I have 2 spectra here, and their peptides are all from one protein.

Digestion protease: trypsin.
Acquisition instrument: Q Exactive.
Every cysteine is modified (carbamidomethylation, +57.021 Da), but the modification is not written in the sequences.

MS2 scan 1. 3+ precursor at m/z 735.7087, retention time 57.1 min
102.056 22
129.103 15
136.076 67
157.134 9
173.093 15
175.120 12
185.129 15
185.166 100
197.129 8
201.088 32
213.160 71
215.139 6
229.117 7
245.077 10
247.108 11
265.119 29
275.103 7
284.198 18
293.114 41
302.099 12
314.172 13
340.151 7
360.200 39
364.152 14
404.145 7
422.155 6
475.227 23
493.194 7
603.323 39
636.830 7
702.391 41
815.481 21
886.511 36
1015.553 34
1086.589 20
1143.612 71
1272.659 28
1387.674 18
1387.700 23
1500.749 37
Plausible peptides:
* VLAEYELDEGAEALVKDNAR: secure
Fragment matches: 102.056 is imm E, 136.076 is imm Y, 157.134 is LA-CO internal, 173.093 is AE-CO internal, 175.120 is y_1, 185.129 is LA internal, 185.166 is a_2, 201.088 is AE internal, 213.160 is b_2, 229.117 is LD internal, 245.077 is DE internal, 265.119 is EY-CO internal, 275.103 is EY-H2O internal, 284.198 is b_3, 293.114 is EY internal, 302.099 is DEG internal, 314.172 is LAE internal, 360.200 is y_3, 364.152 is AEY internal, 404.145 is EYE-H2O internal, 422.155 is EYE internal, 475.227 is y_4, 493.194 is AEYE internal, 603.323 is y_5, 636.830 is y_12 2+, 702.391 is y_6, 815.481 is y_7, 886.511 is y_8, 1015.553 is y_9, 1086.589 is y_10, 1143.612 is y_11, 1272.659 is y_12, 1387.674 is y_13

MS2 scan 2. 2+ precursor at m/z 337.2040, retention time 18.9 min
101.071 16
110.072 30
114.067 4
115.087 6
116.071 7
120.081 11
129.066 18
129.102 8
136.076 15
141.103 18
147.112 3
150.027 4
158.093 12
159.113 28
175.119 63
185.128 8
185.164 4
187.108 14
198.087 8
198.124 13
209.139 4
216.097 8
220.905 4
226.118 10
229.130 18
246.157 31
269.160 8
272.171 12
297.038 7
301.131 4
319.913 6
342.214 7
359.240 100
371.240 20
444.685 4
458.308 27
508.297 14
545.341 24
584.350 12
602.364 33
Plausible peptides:
* AGSVIAR: secure
Fragment matches: 101.071 is a_2, 129.066 is b_2, 158.093 is y_1-NH3, 159.113 is SV-CO internal, 175.119 is y_1, 185.128 is IA internal, 187.108 is SV internal, 198.087 is b_3-H2O, 216.097 is b_3, 229.130 is y_2-NH3, 246.157 is y_2, 342.214 is y_3-NH3, 359.240 is y_3, 458.308 is y_4, 545.341 is y_5, 584.350 is y_6-H2O, 602.364 is y_6

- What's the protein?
  DNA-directed RNA polymerase subunit beta' (rpoC, A0AAE6M8H3, Treponema phagedenis).

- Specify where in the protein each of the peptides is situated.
  VLAEYELDEGAEALVKDNAR (953-972), AGSVIAR (1122-1128).

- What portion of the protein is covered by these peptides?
  Together they cover 27 out of 1430 residues (2%).